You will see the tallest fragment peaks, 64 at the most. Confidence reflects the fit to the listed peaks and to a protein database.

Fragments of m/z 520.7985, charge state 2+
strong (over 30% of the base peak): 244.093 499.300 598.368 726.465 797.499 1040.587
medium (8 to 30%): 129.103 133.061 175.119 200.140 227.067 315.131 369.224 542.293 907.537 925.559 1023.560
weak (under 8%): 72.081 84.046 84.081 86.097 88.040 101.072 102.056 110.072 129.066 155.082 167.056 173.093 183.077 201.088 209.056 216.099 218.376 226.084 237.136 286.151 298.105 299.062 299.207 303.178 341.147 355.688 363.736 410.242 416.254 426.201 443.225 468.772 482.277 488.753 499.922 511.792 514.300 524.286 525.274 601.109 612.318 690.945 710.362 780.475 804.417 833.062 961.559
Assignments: 175.119 is y1 +R; 303.178 is y2 +Q; 499.300 is y4 +PV; 598.368 is y5 +V; 726.465 is y6 +K; 363.736 is y6^2+; 797.499 is y7 +A; 925.559 is y8 +Q; 244.093 is b2 +DQ; 315.131 is b3 +A; 443.225 is b4 +K; 542.293 is b5 +V; 286.151 is y2-17; 482.277 is y4-17; 780.475 is y7-17; 226.084 is b2-18; 227.067 is b2-17; 298.105 is b3-17; 426.201 is b4-17; 524.286 is b5-18; 88.040 is a1; 216.099 is a2; 514.300 is a5; 511.792 is parent-18^2+; 1040.587 is parent; 200.140 is int(AK); 299.207 is int(AKV); 72.081 is immonium V; 84.046 is immonium Q-17; 84.081 is immonium K-17; 101.072 is immonium Q
Match: DQAKVPVQR, probability 99%
Modified residues: none | Molecular formula: C44H77N15O14 | Mass error: +4.8 ppm | Matched intensity: 78% | Protein match: MAGE-like protein 2 (MAGEL2, Q9UJ55) | Species: Homo sapiens | Neutral mass: 1039.582 Da

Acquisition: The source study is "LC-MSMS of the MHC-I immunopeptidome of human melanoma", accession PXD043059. The sample under study is from Homo sapiens. Conditions of this sample: extract: MHC class I immunoprecipitated peptides. No enzymatic digestion preceded the measurement of these peptides. Instrument: orbitrap.